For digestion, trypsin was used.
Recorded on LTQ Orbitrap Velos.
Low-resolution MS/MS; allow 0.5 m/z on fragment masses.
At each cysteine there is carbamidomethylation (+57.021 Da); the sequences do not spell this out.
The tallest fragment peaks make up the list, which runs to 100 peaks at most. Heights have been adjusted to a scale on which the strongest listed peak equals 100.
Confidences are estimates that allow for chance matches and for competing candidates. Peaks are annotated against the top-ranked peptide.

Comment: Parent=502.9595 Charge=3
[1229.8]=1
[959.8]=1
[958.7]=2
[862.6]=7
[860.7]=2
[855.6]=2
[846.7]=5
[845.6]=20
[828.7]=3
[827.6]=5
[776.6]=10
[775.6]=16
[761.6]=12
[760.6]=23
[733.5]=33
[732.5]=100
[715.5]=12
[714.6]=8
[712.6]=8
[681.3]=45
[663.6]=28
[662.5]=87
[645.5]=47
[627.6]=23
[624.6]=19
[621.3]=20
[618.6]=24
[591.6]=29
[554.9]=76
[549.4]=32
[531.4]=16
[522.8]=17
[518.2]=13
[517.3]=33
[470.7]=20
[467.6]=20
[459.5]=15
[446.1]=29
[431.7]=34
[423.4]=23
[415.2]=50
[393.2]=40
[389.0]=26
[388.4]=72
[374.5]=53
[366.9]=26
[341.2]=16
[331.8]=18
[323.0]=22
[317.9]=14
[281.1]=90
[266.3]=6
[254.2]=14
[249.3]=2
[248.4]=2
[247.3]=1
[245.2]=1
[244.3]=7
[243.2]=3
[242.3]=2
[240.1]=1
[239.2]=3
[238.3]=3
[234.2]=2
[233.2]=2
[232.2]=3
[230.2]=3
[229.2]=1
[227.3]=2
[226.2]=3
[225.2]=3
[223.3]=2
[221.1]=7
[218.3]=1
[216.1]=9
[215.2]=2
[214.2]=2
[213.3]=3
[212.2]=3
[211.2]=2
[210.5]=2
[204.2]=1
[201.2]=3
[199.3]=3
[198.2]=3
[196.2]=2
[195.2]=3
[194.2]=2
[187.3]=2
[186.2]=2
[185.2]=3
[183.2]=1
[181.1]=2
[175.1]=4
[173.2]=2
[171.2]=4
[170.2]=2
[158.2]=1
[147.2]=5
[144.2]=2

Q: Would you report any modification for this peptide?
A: No reportable modification.

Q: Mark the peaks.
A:
147.2 y1
388.4 y3
517.3 y4
645.5 y5
732.5 y6
366.9 y6^2
845.6 y7
958.7 y8
627.6 y11^2
254.2 b2
549.4 b5
662.5 b6
331.8 b6^2
775.6 b7
862.6 b8
431.7 b8^2
624.6 b11^2
681.3 b12^2
242.3 y2-H2O
243.2 y2-NH3
827.6 y7-H2O
618.6 y11-H2O^2
531.4 b5-H2O
323.0 b6-H2O^2
518.2 y4 iso1
663.6 b6 iso1
733.5 y6 iso1
828.7 y7-H2O iso1
846.7 y7 iso1
959.8 y8 iso1

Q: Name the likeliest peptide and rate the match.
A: PRPPTLLSQEQIK (high) / HSGLIGPLKENTIK (very low)
More than one peptide fits the precursor and some of the fragments.